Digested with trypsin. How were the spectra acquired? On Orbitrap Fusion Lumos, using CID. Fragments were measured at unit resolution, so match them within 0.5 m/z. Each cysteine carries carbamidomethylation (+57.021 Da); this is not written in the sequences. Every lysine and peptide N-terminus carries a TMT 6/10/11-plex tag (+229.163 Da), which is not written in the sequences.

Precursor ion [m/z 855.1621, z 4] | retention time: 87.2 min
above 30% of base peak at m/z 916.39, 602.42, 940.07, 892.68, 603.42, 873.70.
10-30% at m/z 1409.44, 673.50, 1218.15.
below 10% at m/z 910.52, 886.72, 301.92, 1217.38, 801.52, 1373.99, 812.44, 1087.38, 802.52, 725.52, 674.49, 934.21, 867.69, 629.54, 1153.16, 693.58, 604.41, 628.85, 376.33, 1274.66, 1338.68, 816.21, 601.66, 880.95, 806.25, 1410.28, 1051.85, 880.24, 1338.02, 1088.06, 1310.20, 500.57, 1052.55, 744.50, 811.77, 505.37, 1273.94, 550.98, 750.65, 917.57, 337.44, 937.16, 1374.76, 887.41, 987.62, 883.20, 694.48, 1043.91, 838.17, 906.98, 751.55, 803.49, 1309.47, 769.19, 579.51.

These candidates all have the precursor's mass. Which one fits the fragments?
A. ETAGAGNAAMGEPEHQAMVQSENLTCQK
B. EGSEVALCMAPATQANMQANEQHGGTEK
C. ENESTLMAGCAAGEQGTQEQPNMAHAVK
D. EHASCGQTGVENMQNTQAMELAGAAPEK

The answer is D. Matched b and y ions: 4 for A, 4 for B, 4 for C and 24 for D.

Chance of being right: 99%
Peak labels:
- y3^2+, 301.92
- y4^2+, 337.44
- y1, 376.33
- y2, 505.37
- b8^2+, 550.98
- y3, 602.42
- y3 isotope, 603.42
- b10^2+, 628.85
- y4, 673.50
- y4 isotope, 674.49
- b11^2+, 693.58
- y5, 744.50
- y6, 801.52
- b15^2+, 937.16
- b20^2+, 1217.38